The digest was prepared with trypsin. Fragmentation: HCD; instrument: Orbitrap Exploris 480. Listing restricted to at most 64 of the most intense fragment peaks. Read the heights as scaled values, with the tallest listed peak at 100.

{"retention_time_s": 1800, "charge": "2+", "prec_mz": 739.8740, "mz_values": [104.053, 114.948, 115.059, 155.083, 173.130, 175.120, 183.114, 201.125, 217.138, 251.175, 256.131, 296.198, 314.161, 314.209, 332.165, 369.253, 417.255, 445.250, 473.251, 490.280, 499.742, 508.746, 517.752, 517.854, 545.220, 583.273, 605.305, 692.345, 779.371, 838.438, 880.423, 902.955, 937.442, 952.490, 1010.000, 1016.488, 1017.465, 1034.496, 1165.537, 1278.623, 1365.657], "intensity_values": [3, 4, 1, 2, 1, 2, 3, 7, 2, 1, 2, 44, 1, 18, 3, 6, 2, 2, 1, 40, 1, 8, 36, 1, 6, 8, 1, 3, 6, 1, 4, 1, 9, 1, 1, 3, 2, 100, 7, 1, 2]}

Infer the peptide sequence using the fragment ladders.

Neutral mass 1477.733 Da (precursor m/z 739.8740, 2+).

The y series goes from the C-terminus, and its starting value is water plus a proton (19.018):
y1 175.120: +156.102 = R
y ion 490.280: +315.160 = an unread stretch
y ion 605.305: +115.025 = D
y ion 692.345: +87.040 = S
y ion 779.371: +87.026 = S
y ion 880.423: +101.052 = T
y ion 937.442: +57.019 = G
y ion 1034.496: +97.054 = P
y ion 1165.537: +131.041 = M
y ion 1278.623: +113.086 = L/I
y ion 1365.657: +87.034 = S
Taking the last y ion from MH+ leaves 113.08 = L/I

b ions, from the N-terminus, starting at a proton (1.007):
b2 201.125: +200.118 = a gap, perhaps L/I + S, or T + V
b3 314.209: +113.084 = L/I
b4 445.250: +131.041 = M

From these steps alone: LSLMPGTSSD[gap 315.160]R. L is written for L/I.

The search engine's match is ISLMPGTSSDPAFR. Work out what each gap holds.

315.160 = PAF (calculated 315.158)
The whole peptide comes to 1477.724 Da, against 1477.733 measured.

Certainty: 99%
Ion assignments: 175.120: y1; 490.280: y4; 605.305: y5; 692.345: y6; 779.371: y7; 880.423: y8; 937.442: y9; 1034.496: y10; 517.752: y10^2; 1165.537: y11; 583.273: y11^2; 1278.623: y12; 1365.657: y13; 201.125: b2; 314.209: b3; 445.250: b4; 473.251: y4-NH3; 1016.488: y10-H2O; 1017.465: y10-NH3; 508.746: y10-H2O^2; 183.114: b2-H2O; 296.198: b3-H2O; 173.130: a2; 417.255: a4; 155.083: int(PG); 256.131: int(PGT); 332.165: int(SLM); 545.220: int(PGTSSD); 104.053: M immonium